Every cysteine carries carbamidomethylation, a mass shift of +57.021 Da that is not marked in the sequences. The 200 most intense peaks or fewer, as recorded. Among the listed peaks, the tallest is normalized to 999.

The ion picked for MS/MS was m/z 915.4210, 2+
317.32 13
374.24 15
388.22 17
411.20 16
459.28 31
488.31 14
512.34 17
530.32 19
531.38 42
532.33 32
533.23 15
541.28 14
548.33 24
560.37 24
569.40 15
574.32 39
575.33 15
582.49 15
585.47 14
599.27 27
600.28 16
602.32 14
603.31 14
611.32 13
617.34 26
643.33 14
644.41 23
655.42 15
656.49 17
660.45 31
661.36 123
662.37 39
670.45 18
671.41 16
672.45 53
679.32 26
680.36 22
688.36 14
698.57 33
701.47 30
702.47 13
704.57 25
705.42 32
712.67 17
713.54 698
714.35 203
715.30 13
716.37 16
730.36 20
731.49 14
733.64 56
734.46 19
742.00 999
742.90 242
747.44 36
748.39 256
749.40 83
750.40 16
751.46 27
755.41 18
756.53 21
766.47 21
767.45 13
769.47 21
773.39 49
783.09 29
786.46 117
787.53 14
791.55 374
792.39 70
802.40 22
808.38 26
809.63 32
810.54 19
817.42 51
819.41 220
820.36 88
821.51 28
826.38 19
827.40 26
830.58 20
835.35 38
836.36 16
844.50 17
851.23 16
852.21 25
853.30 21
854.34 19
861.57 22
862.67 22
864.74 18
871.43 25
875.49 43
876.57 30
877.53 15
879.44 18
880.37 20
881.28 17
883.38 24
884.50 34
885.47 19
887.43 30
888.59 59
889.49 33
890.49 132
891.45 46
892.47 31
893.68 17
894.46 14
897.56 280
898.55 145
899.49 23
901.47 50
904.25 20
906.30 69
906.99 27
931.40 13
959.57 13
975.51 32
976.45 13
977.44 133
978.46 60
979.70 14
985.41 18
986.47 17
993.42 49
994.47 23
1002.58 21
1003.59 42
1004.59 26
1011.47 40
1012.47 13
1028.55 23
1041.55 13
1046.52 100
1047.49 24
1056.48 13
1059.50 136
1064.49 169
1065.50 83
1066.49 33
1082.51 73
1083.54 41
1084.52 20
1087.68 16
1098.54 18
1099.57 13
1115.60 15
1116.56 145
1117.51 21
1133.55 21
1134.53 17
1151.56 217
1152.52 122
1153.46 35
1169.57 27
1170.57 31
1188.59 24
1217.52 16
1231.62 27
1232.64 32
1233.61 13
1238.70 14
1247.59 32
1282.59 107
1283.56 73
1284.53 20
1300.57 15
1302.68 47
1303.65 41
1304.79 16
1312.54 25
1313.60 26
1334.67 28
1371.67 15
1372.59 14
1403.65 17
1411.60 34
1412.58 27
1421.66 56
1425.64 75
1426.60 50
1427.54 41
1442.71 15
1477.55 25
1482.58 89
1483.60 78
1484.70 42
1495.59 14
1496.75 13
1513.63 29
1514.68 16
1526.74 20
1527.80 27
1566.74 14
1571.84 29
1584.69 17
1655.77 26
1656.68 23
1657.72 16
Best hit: LGFTEMSSSAASSDAAAAR
Assignment confidence: secure, 99%
Runners-up: none found
PTMs: none | Chemical formula: C74H120N22O30S | Theoretical neutral mass: 1828.8261 Da | Explained intensity: 27% | Bonds covered: 13 of 18 | Source protein: cysteine--tRNA ligase (CHLRE_03g169850v5, A0A2K3DWZ7) | Residues: 589-607 | Organism: Chlamydomonas reinhardtii | Observed mass: 1828.827 Da
Peak labels:
459.28,y5
548.33,b5
574.32,y6
575.33,y6 iso1
661.36,y7 or b6-H2O
679.32,b6
730.36,y8-H2O
748.39,y8 or b7-H2O
766.47,b7
767.45,b7 iso1
802.40,y9-NH3
819.41,y9
820.36,y9 iso1
835.35,b8-H2O
836.36,b8-H2O iso1
890.49,y10
891.45,y10 iso1
977.44,y11
978.46,y11 iso1
993.42,b10-H2O
994.47,b10-H2O iso1
1011.47,b10
1012.47,b10 iso1
1046.52,y12-H2O
1064.49,y12
1065.50,y12 iso1
1082.51,b11
1083.54,b11 iso1
1133.55,y13-H2O
1151.56,y13
1152.52,y13 iso1
1169.57,b12
1282.59,y14
1283.56,y14 iso1
1411.60,y15
1412.58,y15 iso1
1513.63,b16
1514.68,b16 iso1
1655.77,b18
1656.68,b18 iso1

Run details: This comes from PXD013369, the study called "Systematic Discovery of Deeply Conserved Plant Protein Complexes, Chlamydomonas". Sample source (organism): Chlamydomonas reinhardtii. Experimental condition: run type: fraction series; material: whole cells; fraction: 50. Cleaved with trypsin. For these spectra the fragmentation method was CID. Fragment tolerance: 0.5 m/z.